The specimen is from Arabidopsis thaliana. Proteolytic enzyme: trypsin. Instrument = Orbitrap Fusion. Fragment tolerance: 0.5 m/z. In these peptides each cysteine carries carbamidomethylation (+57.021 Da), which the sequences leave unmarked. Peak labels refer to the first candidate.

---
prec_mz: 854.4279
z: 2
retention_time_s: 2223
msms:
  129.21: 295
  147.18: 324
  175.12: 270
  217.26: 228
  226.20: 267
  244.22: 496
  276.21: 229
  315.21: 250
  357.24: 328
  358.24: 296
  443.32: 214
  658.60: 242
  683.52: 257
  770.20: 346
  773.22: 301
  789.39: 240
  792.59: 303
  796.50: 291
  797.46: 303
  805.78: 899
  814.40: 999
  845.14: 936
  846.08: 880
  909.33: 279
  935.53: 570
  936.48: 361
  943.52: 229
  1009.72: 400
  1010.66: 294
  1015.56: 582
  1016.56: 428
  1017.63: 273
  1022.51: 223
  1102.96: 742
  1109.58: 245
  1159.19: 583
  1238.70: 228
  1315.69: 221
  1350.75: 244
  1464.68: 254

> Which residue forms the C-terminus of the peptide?
Lysine, symbol K.

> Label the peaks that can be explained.
y1 147.18, y2 244.22, y3 358.24, y9 1109.58, y10 1238.70, y13^2 797.46, b3 357.24, b11 1350.75, b12 1464.68, y1-H2O 129.21, y2-H2O 226.20, p-H2O^2 845.14

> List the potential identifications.
NNQLEVEHCLINPK
ID confidence: 0.99

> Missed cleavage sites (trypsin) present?
No missed sites.

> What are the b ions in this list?
b3, b11 and b12.

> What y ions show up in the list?
y1, y2, y3, y9, y10 and y13.

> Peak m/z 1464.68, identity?
The m/z 1464.68 peak is b12, meaning the first 12 residues (NNQLEVEHCLIN), charge 1+.